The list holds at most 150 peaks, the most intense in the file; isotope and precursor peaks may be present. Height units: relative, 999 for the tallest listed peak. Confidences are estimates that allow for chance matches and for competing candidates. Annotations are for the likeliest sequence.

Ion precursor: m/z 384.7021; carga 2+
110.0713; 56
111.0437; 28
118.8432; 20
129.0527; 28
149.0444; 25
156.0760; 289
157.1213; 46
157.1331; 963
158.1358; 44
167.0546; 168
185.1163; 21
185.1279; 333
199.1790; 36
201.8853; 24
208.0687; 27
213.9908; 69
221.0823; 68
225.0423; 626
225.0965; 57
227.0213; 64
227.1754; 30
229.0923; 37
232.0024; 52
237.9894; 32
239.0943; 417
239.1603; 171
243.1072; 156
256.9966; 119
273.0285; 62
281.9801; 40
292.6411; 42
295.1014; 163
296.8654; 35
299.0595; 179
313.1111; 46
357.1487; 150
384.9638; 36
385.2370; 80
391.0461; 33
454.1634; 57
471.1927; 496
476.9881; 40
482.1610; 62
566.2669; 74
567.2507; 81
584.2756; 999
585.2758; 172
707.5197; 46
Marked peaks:
110.0713	Imm-H
156.0760	y1
157.1331	a2
158.1358	a2+i
185.1279	b2
199.1790	internal LL-CO
225.0965	y2-H2O
227.1754	internal LL
229.0923	internal NN
243.1072	y2
292.6411	y5^2
357.1487	y3
454.1634	y4-NH3
471.1927	y4
566.2669	y5-H2O
567.2507	y5-NH3
584.2756	y5
585.2758	y5+i
Top hit: ALLNNSH
Confidence: 0.99
Also possible: nothing close
Elemental formula: C32H53N11O11; Calculated mass: 767.3926 Da; Precursor error: -3.8 ppm; Intensity explained: 59%; Cleavages seen: 5 of 6; Source protein: Dihydrolipoyl dehydrogenase, mitochondrial (DLD, P09622); Position in protein: 90-96; Order not shown by the fragments: A1-L2

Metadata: Species of origin: Homo sapiens. Fragmentation method: HCD.